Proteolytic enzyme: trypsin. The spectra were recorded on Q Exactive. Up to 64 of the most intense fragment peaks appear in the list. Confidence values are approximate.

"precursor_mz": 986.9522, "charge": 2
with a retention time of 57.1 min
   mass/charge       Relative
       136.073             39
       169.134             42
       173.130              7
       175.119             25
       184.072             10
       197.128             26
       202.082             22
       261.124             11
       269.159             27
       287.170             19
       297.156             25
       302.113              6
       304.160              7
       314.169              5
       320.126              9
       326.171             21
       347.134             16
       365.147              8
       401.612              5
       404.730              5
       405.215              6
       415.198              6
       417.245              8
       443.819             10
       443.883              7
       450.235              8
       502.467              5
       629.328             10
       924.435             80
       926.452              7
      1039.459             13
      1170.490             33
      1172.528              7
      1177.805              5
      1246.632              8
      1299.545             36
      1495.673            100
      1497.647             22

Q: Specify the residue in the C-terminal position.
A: R = arginine.

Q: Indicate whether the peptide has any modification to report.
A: No modifications to list.

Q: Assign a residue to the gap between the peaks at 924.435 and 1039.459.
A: Between the peaks lies a gap of 115.024, matching aspartate (D), for which the residue mass is 115.027.

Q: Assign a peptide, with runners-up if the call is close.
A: GGSIYPVEMDGSYAEIER (confidence 0.99)

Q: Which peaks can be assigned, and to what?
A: imm(Y) 136.073 | internal PV-CO 169.134 | y1 175.119 | b3-H2O 184.072 | internal PV 197.128 | b3 202.082 | internal YP 261.124 | b4-H2O 297.156 | y2 304.160 | internal AEI 314.169 | internal PVE 326.171 | y3 417.245 | y8 924.435 | y9 1039.459 | y10 1170.490 | y11 1299.545 | y13 1495.673

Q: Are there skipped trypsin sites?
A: No, none.

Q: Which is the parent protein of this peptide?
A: Putative threonine synthase (FUT82_09745, A0A0B7GSZ3, Treponema phagedenis), residues 177 to 194.

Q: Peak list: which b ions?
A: b3.

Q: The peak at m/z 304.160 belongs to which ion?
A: m/z 304.160 is y2: the last 2 residues (ER), charge 1+.